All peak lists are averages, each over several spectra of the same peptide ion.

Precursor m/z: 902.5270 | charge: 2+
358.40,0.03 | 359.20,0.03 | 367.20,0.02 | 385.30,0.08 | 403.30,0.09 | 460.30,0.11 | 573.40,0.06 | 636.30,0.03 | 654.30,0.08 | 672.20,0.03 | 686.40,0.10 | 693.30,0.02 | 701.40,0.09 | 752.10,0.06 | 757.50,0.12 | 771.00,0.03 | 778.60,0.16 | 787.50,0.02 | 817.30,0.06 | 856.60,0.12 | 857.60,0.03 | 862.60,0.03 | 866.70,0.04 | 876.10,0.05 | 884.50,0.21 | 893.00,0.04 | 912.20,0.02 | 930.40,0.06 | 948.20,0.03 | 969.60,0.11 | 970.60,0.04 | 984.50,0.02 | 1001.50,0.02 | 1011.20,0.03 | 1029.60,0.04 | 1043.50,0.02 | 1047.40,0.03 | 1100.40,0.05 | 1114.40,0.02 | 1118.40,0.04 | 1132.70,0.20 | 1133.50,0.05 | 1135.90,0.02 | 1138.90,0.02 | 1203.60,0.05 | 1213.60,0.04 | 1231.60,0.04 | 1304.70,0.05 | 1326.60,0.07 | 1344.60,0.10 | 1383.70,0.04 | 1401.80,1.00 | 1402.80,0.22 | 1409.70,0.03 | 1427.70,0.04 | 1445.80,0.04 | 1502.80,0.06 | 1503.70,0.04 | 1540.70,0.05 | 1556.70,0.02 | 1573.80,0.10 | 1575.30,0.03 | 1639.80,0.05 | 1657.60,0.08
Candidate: TEATPTAYLVALLTLVK
Assignment confidence: secure, 99%
PTMs: none
Molecular formula: C84H142N18O25
Monoisotopic mass: 1803.0394 Da
Intensity explained: 80%
Bonds covered: 12 of 16
Protein: Putative ribosomal RNA-processing protein 12 (rrp12, Q9C0X8)
Location: 43-59
Order taken from the database: T1-E2, T6-A7, L15-K17
Annotation:
358.40,0.03 unassigned | 359.20,0.03 unassigned | 367.20,0.02 unassigned | 385.30,0.08 b4-H2O | 403.30,0.09 b4 | 460.30,0.11 y4 | 573.40,0.06 y5 | 636.30,0.03 unassigned | 654.30,0.08 b7-H2O | 672.20,0.03 b7 | 686.40,0.10 y6 | 693.30,0.02 unassigned | 701.40,0.09 y13++ | 752.10,0.06 y14++ | 757.50,0.12 y7 | 771.00,0.03 unassigned | 778.60,0.16 y15-H2O++ | 787.50,0.02 unassigned | 817.30,0.06 b8-H2O | 856.60,0.12 y8 | 857.60,0.03 y8 M+1 | 862.60,0.03 unassigned | 866.70,0.04 unassigned | 876.10,0.05 unassigned | 884.50,0.21 unassigned | 893.00,0.04 unassigned | 912.20,0.02 unassigned | 930.40,0.06 b9-H2O | 948.20,0.03 unassigned | 969.60,0.11 y9 | 970.60,0.04 y9 M+1 | 984.50,0.02 unassigned | 1001.50,0.02 unassigned | 1011.20,0.03 unassigned | 1029.60,0.04 b10-H2O | 1043.50,0.02 unassigned | 1047.40,0.03 b10 | 1100.40,0.05 b11-H2O | 1114.40,0.02 unassigned | 1118.40,0.04 b11 | 1132.70,0.20 y10 | 1133.50,0.05 y10 M+1 | 1135.90,0.02 unassigned | 1138.90,0.02 unassigned | 1203.60,0.05 unassigned | 1213.60,0.04 b12-H2O | 1231.60,0.04 b12 | 1304.70,0.05 y12 | 1326.60,0.07 b13-H2O | 1344.60,0.10 b13 | 1383.70,0.04 y13-H2O | 1401.80,1.00 y13 | 1402.80,0.22 y13 M+1 | 1409.70,0.03 unassigned | 1427.70,0.04 b14-H2O | 1445.80,0.04 b14 | 1502.80,0.06 y14 | 1503.70,0.04 y14 M+1 | 1540.70,0.05 b15-H2O | 1556.70,0.02 unassigned | 1573.80,0.10 y15 | 1575.30,0.03 unassigned | 1639.80,0.05 b16-H2O | 1657.60,0.08 unassigned

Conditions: Material from Schizosaccharomyces pombe was analysed. Fragmentation = CID. Expect fragment mass errors of up to 0.5 m/z.